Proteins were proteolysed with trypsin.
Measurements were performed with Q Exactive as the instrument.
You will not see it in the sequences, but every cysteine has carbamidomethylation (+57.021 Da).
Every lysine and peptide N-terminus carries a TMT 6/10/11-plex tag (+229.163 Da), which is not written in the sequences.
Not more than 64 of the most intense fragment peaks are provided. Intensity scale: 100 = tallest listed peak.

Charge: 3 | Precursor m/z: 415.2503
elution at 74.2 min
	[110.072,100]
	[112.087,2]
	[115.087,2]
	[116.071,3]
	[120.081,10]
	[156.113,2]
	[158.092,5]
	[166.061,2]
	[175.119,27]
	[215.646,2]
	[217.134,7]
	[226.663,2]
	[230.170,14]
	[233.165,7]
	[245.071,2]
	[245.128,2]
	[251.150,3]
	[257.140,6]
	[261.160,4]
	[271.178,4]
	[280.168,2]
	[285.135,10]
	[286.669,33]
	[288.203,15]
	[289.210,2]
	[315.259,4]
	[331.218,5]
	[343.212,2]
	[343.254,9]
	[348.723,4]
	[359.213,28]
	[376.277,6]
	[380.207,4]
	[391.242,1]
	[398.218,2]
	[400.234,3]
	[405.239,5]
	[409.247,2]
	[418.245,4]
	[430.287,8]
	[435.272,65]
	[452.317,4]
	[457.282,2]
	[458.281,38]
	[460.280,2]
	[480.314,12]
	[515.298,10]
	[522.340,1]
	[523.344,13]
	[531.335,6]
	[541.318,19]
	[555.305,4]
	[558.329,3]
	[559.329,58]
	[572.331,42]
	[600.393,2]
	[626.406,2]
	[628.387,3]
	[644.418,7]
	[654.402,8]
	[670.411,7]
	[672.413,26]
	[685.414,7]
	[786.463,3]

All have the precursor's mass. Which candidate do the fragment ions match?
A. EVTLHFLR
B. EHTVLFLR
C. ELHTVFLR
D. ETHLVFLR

Option A: EVTLHFLR.

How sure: 99%
Peak identities:
immonium H 110.072
immonium R-NH3 112.087
immonium F 120.081
y1-NH3 158.092
y1 175.119
cleaved tag 230.170
internal-FL-CO 233.165
internal-LH 251.150
internal-HF-CO 257.140
internal-FL 261.160
y2-NH3 271.178
internal-HF 285.135
y4++ 286.669
y2 288.203
a1 331.218
y5++ 343.212
b1 359.213
internal-LHF 398.218
b5++ 405.239
parent-H2O+++ 409.247
y3-NH3 418.245
a2 430.287
y3 435.272
b2 458.281
a3 531.335
b3-H2O 541.318
y4-NH3 555.305
b3 559.329
y4 572.331
a4 644.418
b4-H2O 654.402
b4 672.413
y5 685.414
y6 786.463